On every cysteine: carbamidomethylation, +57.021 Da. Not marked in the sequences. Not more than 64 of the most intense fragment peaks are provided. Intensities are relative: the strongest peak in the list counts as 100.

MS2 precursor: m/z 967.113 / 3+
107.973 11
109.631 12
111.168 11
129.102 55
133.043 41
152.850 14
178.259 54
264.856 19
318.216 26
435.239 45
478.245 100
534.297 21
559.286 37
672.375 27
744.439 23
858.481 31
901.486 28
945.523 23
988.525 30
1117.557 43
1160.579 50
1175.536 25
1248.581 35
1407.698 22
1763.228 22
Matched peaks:
y1-H2O 129.102
immonium C(cam) 133.043
y2 318.216
y3 478.245
b5 559.286
b6 672.375
y8 901.486
y9 988.525
y11 1160.579
b12 1175.536
Candidate peptides: {"IKDAMICAGASGVSSCMGDSGGPLVCK(+43.01)K": 0.30}
Precursor neutral mass: 2898.317 Da

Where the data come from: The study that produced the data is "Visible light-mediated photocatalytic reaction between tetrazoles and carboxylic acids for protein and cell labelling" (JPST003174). Sample conditions: material: chymotrypsinogen protein. Proteolytic enzyme: trypsin. Dissociation method: HCD.